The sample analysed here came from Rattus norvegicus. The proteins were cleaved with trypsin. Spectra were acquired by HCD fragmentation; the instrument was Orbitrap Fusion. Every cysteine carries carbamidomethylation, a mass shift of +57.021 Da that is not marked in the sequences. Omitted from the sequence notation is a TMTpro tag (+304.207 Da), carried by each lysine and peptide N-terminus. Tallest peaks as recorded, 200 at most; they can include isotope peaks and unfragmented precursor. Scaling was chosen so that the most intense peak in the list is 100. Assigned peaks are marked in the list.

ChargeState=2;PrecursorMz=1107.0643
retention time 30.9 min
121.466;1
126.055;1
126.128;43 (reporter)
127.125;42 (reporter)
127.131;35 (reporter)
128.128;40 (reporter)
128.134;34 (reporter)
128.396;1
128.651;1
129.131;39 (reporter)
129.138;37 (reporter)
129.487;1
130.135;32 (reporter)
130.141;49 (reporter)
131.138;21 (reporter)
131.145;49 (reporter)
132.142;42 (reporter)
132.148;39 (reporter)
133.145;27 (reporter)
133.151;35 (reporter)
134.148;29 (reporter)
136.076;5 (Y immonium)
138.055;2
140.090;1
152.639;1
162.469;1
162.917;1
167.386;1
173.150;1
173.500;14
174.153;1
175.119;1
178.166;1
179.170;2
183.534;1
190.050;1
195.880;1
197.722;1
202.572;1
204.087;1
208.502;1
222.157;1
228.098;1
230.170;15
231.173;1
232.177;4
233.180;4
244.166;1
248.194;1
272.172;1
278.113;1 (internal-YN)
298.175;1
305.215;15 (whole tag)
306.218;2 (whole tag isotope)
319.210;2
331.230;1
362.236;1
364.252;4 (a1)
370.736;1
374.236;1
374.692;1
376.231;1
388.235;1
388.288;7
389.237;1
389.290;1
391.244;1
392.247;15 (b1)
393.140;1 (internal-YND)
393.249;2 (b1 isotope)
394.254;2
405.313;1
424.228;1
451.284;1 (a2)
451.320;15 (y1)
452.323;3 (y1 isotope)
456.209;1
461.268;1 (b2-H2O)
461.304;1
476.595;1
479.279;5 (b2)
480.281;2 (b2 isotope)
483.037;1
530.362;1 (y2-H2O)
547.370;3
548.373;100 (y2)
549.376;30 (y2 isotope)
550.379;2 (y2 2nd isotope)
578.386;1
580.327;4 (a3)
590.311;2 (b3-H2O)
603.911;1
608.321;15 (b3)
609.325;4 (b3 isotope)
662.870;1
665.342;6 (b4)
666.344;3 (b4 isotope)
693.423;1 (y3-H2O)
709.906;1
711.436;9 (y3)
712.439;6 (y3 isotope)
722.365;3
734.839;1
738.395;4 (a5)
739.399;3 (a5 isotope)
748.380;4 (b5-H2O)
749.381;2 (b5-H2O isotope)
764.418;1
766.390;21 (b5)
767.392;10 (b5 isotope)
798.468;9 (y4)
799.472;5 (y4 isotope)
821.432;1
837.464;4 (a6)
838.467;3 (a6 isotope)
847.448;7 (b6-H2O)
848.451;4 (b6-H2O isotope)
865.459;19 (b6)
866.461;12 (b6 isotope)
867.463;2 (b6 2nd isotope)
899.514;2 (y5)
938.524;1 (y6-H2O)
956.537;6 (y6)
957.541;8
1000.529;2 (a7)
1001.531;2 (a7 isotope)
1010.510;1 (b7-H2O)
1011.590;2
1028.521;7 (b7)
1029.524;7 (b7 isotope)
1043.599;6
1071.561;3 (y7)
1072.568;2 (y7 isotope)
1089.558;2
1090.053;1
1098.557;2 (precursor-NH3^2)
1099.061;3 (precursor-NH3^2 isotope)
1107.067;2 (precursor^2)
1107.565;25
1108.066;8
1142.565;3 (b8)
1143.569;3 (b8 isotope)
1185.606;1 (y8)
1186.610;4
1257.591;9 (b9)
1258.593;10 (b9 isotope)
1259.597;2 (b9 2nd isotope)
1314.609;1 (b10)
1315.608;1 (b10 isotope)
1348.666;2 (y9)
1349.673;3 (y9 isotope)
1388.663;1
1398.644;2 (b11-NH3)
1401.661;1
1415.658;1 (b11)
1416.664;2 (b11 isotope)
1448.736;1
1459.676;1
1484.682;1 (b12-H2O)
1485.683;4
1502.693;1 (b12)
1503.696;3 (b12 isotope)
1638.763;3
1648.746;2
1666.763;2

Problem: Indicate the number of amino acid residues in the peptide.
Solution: It contains 15 residues.

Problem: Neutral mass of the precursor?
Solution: Evaluating 2 × (m/z − 1.00728) gives 2212.114 Da.

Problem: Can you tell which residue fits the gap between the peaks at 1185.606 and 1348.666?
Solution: A difference of 163.060 is observed; it matches tyrosine (Y), residue mass 163.063.

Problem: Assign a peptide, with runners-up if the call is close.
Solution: SSEGTVYNDGTSYPK
Estimated probability: 99%
Not ruled out: none close

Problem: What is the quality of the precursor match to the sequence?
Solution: Computed m/z 1107.0645, giving -0.2 ppm error.

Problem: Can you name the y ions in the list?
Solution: y1, y2, y3, y4, y5, y6, y7, y8 and y9.